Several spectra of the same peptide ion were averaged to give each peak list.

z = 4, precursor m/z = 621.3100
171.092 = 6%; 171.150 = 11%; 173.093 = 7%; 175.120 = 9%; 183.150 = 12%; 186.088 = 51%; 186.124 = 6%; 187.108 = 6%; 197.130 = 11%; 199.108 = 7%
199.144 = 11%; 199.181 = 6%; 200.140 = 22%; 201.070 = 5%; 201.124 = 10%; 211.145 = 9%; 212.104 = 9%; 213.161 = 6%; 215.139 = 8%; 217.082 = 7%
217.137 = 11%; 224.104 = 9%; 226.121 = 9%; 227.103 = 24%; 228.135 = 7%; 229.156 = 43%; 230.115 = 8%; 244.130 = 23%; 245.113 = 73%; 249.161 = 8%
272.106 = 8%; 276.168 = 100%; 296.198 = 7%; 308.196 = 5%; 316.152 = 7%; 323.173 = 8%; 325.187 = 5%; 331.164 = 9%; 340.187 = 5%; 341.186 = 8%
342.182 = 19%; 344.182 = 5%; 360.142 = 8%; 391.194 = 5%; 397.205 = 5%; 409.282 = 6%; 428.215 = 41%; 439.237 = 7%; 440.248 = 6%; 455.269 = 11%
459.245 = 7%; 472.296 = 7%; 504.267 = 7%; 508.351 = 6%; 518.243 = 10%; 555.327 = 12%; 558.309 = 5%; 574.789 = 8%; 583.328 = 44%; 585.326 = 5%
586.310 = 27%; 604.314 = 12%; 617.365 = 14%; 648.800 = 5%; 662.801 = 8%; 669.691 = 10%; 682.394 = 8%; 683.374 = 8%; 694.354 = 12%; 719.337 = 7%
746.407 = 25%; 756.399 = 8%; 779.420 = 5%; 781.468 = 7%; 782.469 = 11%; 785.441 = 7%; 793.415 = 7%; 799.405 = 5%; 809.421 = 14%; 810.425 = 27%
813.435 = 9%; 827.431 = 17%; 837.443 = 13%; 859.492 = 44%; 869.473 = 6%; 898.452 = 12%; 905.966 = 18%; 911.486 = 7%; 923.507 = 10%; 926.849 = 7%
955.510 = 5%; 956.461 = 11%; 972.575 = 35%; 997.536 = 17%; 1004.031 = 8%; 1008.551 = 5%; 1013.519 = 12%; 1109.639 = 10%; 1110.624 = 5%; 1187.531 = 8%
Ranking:
* GQMSAPVHSSF(deam)GWHLIELLDTR (confident)
Modifications: deamidation on F11 | Monoisotopic mass: 2481.2111 Da | Explained intensity: 26% | Bond coverage: 10 of 21 | Residues whose order the peaks leave open: G1-Q2, M3-G12
Labelled peaks: 175.120 y1; 186.088 b2; 244.130 y4-NH3 2+; 276.168 y2; 391.194 y3; 555.327 y9 2+; 617.365 y5; 746.407 y6; 859.492 y7; 972.575 y8; 1109.639 y9; 1110.624 y9 isotope; 1187.531 b12

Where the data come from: Taxon: Escherichia coli. Ion dissociation was performed by HCD.